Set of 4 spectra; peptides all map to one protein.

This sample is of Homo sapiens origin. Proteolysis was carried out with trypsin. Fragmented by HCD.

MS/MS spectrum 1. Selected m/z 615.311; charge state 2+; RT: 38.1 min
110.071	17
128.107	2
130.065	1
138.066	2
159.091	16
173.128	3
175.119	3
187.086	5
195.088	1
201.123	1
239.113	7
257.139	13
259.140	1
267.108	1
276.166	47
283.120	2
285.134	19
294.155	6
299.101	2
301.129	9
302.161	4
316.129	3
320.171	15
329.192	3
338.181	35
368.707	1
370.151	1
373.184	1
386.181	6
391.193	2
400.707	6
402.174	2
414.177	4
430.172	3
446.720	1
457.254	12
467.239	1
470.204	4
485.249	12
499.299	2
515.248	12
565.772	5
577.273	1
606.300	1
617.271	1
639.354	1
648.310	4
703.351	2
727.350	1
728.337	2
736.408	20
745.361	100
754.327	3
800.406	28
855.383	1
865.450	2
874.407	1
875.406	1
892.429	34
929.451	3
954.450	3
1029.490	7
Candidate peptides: {"VTHFPAWDTR": "90%"}
Annotated peaks: 745.36 -> y6 | 276.17 -> y2 | 338.18 -> b3 | 892.43 -> y7 | 285.13 -> internal HF | 110.07 -> imm(H) | 159.09 -> imm(W) | 320.17 -> b3-H2O | 257.14 -> internal HF-CO | 515.25 -> y8++ | 485.25 -> b4 | 457.25 -> a4 | 239.11 -> internal TH | 1029.49 -> y8 | 386.18 -> internal THF | 565.77 -> y9++ | 470.20 -> internal PAWD | 648.31 -> y5 | 175.12 -> y1 | 954.45 -> b8 | 173.13 -> a2 | 728.34 -> y6-NH3 | 391.19 -> y3 | 606.30 -> precursor-H2O++ | 446.72 -> y7++ | 259.14 -> y2-NH3 | 875.41 -> y7-NH3 | 577.27 -> y4 | 467.24 -> b4-H2O | 373.18 -> y6++ | 727.35 -> y6-H2O | 201.12 -> b2

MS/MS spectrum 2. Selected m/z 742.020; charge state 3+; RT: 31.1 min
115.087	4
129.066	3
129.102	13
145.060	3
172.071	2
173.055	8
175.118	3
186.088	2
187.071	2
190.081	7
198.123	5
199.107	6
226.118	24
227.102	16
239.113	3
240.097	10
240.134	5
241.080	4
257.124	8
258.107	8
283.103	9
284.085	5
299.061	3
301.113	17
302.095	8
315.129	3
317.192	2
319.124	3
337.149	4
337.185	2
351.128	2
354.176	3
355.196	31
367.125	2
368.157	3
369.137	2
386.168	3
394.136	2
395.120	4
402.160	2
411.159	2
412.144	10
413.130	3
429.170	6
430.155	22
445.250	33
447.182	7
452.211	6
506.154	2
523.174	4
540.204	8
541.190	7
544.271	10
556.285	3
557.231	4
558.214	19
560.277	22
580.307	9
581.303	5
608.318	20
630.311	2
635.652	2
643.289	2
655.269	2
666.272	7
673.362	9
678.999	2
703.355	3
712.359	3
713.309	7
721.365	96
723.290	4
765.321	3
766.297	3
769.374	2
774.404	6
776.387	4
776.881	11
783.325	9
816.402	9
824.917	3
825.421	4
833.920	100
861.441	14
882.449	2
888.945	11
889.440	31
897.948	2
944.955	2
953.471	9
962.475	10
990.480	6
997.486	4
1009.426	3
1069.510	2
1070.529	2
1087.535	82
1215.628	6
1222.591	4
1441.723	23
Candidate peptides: {"DGQQ[Deamidated]QPQPEKPESTLDGAAAR": "90%", "DGQQQ[Deamidated]PQPEKPESTLDGAAAR": "5%"}
Annotated peaks (top candidate): 833.92 -> y16++ | 721.37 -> y14++ | 1087.54 -> y11 | 445.25 -> y5 | 889.44 -> y17-NH3++ | 355.20 -> internal PEK | 226.12 -> internal QP | 1441.72 -> y14 | 430.16 -> b4 | 560.28 -> y6 | 608.32 -> y12++ | 558.21 -> b5 | 301.11 -> b3 | 227.10 -> internal PE | 861.44 -> y9 | 776.88 -> y15-NH3++ | 888.95 -> y17-H2O++ | 544.27 -> y11++ | 412.14 -> b4-H2O | 962.48 -> y18++ | 673.36 -> y7 | 953.47 -> y18-H2O++ | 783.33 -> b7 | 580.31 -> internal PQPEK | 283.10 -> b3-H2O | 258.11 -> internal QQ[Deamidated] | 173.06 -> b2 | 540.20 -> b5-H2O | 541.19 -> b5-NH3 | 774.40 -> y8 | 199.11 -> internal PE-CO | 990.48 -> y10 | 1215.63 -> y12 | 452.21 -> internal PQPE | 284.09 -> b3-NH3 | 198.12 -> internal QP-CO | 825.42 -> y16-H2O++ isotope | 776.39 -> y15-H2O++ | 386.17 -> internal QQ[Deamidated]Q | 413.13 -> b4-NH3 | 766.30 -> b7-NH3 | 315.13 -> internal GQQ[Deamidated] | 1009.43 -> b9 | 824.92 -> y16-H2O++ | 712.36 -> y14-H2O++ | 129.07 -> internal GA | 175.12 -> y1 | 145.06 -> a2 | 765.32 -> b7-H2O | 354.18 -> internal QPQ | 317.19 -> y3 | 897.95 -> y17++ | 655.27 -> b6 | 337.19 -> y7++ | 402.16 -> a4 | 643.29 -> internal PESTLD | 186.09 -> internal GQ

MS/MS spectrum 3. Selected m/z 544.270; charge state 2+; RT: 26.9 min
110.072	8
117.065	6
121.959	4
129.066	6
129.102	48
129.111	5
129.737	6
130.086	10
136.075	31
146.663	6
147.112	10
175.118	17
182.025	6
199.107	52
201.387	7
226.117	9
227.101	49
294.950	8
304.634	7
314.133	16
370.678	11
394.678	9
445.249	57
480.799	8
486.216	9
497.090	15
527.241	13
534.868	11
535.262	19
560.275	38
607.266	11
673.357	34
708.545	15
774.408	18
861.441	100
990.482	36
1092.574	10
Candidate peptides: {"PESTLDGAAAR": "99%"}
Annotated peaks: 861.44 -> y9 | 445.25 -> y5 | 199.11 -> a2 | 227.10 -> b2 | 560.28 -> y6 | 990.48 -> y10 | 673.36 -> y7 | 535.26 -> precursor-H2O++ | 774.41 -> y8 | 175.12 -> y1 | 314.13 -> b3 | 129.07 -> internal GA

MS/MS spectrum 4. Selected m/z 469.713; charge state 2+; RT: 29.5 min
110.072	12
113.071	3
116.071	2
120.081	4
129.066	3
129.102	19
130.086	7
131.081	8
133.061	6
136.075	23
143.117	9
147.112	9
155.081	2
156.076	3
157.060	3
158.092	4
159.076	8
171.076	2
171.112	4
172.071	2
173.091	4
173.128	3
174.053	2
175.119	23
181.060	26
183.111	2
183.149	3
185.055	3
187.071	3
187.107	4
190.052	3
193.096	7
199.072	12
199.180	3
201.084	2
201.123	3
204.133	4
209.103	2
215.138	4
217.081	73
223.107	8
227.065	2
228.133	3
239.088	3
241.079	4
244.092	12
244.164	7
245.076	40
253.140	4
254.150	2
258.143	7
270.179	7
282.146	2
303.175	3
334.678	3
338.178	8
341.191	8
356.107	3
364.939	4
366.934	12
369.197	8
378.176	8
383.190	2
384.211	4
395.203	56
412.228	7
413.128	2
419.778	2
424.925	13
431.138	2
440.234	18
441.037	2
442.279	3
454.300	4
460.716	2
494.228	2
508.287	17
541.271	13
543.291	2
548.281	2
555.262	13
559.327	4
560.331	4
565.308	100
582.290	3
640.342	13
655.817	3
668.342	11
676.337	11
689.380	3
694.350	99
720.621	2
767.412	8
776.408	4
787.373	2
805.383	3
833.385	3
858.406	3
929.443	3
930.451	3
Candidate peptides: {"DQ[Deamidated]EGLGYR": "99%"}
Annotated peaks: 565.31 -> y5 | 694.35 -> y6 | 217.08 -> a2 | 395.20 -> y3 | 245.08 -> b2 | 175.12 -> y1 | 136.08 -> imm(Y) | 508.29 -> y4 | 676.34 -> y6-H2O | 143.12 -> internal GL-CO | 159.08 -> internal EG-CO | 338.18 -> y2 | 378.18 -> y3-NH3 | 158.09 -> y1-NH3 | 171.11 -> internal GL | 356.11 -> b3-H2O | 187.07 -> internal EG | 228.13 -> internal GLG | 805.38 -> y7-H2O | 548.28 -> y5-NH3 | 413.13 -> b4-H2O | 227.07 -> b2-H2O | 431.14 -> b4

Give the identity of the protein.
G patch domain and ankyrin repeat-containing protein 1 (GPANK1, O95872).

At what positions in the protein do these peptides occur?
DGQQQPQPEKPESTLDGAAAR (21-41), PESTLDGAAAR (31-41), DQEGLGYR (292-299), VTHFPAWDTR (306-315).

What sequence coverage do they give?
11%, that is 39 of 356 residues.